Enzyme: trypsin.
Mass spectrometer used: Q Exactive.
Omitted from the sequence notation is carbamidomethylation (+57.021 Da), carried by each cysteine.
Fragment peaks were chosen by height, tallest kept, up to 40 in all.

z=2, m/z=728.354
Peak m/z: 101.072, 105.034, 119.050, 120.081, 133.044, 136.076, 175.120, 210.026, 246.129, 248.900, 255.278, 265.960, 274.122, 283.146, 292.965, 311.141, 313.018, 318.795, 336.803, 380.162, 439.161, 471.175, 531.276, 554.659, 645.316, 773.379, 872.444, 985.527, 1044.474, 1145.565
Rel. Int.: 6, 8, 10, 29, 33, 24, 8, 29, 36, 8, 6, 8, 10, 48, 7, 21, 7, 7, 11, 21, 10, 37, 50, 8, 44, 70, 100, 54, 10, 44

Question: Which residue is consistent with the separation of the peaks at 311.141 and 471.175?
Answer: They sit 160.034 apart, and that matches cysteine (C) with carbamidomethylation (residue mass 160.031).

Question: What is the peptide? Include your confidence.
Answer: {"FYCIVQNPCVR": 0.90}

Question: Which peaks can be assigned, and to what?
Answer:
101.072 → imm Q
120.081 → imm F
133.044 → imm C(cam)
136.076 → imm Y
175.120 → y1
246.129 → internal-CI-28
274.122 → internal-CI
283.146 → a2
311.141 → b2
471.175 → b3
531.276 → y4
645.316 → y5
773.379 → y6
872.444 → y7
985.527 → y8
1145.565 → y9

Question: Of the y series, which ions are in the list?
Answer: y1, y4, y5, y6, y7, y8 and y9.

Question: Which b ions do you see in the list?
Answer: b2 and b3.

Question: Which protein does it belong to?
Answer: Major vault protein (Tc00.1047053510353.10, Q4CUM2, Trypanosoma cruzi), residues 54 to 64 (not unique: other genes encoding it, 1).